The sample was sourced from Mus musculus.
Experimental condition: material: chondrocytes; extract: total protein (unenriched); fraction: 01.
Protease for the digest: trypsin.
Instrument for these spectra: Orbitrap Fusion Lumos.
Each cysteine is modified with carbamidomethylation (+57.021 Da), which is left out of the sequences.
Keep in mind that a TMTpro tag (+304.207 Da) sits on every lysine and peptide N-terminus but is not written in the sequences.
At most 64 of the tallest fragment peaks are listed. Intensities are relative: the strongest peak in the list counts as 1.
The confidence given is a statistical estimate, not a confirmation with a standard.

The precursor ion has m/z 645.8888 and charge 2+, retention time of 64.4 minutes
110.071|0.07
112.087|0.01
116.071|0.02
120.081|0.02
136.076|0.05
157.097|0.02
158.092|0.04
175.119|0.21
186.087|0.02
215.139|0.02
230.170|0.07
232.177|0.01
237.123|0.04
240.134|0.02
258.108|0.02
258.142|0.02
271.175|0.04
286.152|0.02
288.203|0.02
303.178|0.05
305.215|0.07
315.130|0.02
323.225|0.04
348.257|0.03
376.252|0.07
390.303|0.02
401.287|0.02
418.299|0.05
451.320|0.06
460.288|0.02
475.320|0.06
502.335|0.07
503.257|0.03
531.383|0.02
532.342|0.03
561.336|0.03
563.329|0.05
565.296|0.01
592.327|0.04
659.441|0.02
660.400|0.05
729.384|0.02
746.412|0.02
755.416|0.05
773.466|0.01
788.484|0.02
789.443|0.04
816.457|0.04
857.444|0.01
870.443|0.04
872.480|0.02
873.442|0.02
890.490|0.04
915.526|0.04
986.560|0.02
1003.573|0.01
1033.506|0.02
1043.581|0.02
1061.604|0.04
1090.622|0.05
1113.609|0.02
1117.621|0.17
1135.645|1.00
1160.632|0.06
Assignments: 175.119 [y1 +R], 288.203 [y2 +L], 401.287 [y3 +L], 502.335 [y4 +T], 816.457 [y7 +GQE], 915.526 [y8 +V], 376.252 [b1 +A], 475.320 [b2 +V], 532.342 [b3 +G], 660.400 [b4 +Q], 789.443 [b5 +E], 890.490 [b6 +T], 1003.573 [b7 +L], 158.092 [y1-NH3], 271.175 [y2-NH3], 872.480 [b6-H2O], 348.257 [a1], 315.130 [int(GQE)], 112.087 [imm R-NH3], 305.215 [intact tag]
Candidate: AVGQETLLR [almost certain]
Calculated mass: 1289.7628 Da
Share of listed intensity explained: 28%
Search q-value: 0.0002